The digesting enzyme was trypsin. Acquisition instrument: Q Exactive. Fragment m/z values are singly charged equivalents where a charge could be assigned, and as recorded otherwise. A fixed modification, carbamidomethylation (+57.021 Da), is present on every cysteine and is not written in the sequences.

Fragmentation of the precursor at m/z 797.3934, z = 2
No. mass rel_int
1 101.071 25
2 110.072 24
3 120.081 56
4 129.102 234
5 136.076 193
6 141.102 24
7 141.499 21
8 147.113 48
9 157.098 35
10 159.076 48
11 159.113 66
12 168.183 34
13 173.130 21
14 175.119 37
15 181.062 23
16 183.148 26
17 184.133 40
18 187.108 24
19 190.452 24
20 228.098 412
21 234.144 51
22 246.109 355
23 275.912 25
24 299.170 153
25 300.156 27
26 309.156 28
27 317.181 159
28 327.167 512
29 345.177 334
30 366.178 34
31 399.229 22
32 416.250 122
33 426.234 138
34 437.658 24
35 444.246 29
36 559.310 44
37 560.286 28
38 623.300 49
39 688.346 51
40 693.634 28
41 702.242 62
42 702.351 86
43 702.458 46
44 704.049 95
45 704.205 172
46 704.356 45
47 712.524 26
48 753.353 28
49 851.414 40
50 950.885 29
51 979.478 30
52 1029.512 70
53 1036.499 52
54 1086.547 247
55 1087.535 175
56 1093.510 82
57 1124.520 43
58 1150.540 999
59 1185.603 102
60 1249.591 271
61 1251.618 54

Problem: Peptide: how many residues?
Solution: Residues: 17.

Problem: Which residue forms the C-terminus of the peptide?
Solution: That is lysine (K).

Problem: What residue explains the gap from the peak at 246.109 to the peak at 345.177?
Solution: It works out to 99.068, which fits valine (V) (residue mass 99.068).

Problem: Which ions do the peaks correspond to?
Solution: y1 +K = 147.113 | y2 +S = 234.144 | y5 +M(+15.99)EL = 623.300 | y7 +VE = 851.414 | y9 +GA = 979.478 | y10 +G = 1036.499 | y11 +G = 1093.510 | y12 +G = 1150.540 | y13 +V = 1249.591 | b2 +TG = 159.076 | b3 +S = 246.109 | b4 +V = 345.177 | b5 +V = 444.246 | y1-H2O = 129.102 | y5-CH4SO = 559.310 | y6-CH4SO = 688.346 | y12-CH4SO = 1086.547 | y13-CH4SO = 1185.603 | b3-H2O = 228.098 | b4-H2O = 327.167 | b5-H2O = 426.234 | a4 = 317.181 | a5 = 416.250 | internal VG = 157.098 | internal SV-CO = 159.113 | internal SV = 187.108 | internal AVE = 300.156

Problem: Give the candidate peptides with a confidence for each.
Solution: TGSVVGGGGAVEM(+15.99)ELSK 0.99

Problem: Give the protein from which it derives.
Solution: T-complex protein 1 subunit eta (Tb09.211.2570, Q38DP9), residues 400 to 416.

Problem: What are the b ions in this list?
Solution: b2, b3, b4 and b5.

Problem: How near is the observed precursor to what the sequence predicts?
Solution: Calculation gives m/z 797.3931, hence an error of +0.4 ppm.